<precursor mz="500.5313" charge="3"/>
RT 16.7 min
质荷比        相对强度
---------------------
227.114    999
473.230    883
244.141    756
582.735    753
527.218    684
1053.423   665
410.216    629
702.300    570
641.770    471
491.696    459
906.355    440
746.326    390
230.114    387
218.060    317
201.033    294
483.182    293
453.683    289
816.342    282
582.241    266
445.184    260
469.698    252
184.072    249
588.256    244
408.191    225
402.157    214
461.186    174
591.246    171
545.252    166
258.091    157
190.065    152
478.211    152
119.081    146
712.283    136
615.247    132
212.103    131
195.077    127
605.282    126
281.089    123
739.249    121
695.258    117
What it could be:
#1 GC(+57.02)TQFC(+57.02)SNHC(+57.02)TK, probability 99%
Modified residues: carbamidomethylation on C2, carbamidomethylation on C6 and carbamidomethylation on C10 | Elemental formula: C58H90N20O21S3 | Theoretical neutral mass: 1498.5752 Da | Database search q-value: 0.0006 | Neutral mass: 1498.572 Da | Stretches of unproven order: G1-C2, S7-N8, C10-K12
Peaks accounted for:
- 190.065: a2+
- 218.060: b2+
- 408.191: y3+
- 453.683: y7++
- 527.218: y8++
- 545.252: y4+
- 582.241: y9-H2O++
- 582.735: y9-NH3++
- 591.246: y9++
- 641.770: y10++
- 746.326: y6+
- 906.355: y7+
- 1053.423: y8+

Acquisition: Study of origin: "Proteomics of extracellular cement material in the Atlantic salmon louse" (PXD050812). The sample was taken from Lepeophtheirus salmonis. The study characterises major vault protein paralogues in the salmon louse and their expression across tissues. A single gel band at about 100 kDa from cement of adult female lice was analysed by proteomics to identify the protein. Experimental condition: material: cement (egg string material); time: adult female; extract: SDS-PAGE gel band at 100 kDa. Proteins were subjected to digestion with trypsin. Instrument used: Orbitrap Eclipse. Fragmentation used: HCD.